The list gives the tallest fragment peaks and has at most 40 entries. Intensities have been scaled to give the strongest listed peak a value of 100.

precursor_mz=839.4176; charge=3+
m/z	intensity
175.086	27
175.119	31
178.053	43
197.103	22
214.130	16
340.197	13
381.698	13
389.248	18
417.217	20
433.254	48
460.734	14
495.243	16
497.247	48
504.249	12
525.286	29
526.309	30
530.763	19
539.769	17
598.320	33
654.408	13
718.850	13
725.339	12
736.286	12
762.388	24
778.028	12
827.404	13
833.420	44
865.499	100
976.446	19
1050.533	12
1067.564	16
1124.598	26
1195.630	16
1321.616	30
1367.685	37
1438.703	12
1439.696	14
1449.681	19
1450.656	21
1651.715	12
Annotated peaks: y(1) 175.12; b(2)-NH3 197.10; b(2) 214.13; internal PNK 340.20; b(8)^2 381.70; y(3) 389.25; b(9)^2 417.22; y(7)^2 433.25; b(10)^2 460.73; b(11)-H2O^2 495.24; b(5) 497.25; b(11)^2 504.25; y(8)-H2O^2 525.29; y(4) 526.31; b(12)-H2O^2 530.76; b(12)^2 539.77; y(10)^2 598.32; y(5) 654.41; b(17)^2 725.34; b(8) 762.39; b(9) 833.42; y(7) 865.50; y(8) 1067.56; y(9) 1124.60; y(10) 1195.63; b(15) 1321.62; y(12) 1367.69; y(13) 1438.70; y(13) 13C 1439.70; b(17) 1449.68
Possible sequences:
* GRPGEPPAASSAAGDAGW[Oxidation]PNKHTLR | 90%
Molecular formula: C107H166N36O35; Error: -0.3 ppm; Matched intensity: 80%; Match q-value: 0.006; Residues the ladder does not order: G1-R2, P3-E5, P6-A8, G14-D15, P19-N20, T23-L24

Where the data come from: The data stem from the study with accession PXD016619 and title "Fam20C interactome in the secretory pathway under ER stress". The biological source of the sample is Homo sapiens. Experimental condition: strain: HepG2; material: cells; genotype: FLAG-tagged Fam20C overexpression; extract: anti-FLAG immunoprecipitation, in-gel digest. Digest: trypsin. Precursors were fragmented using HCD; instrument: Q Exactive.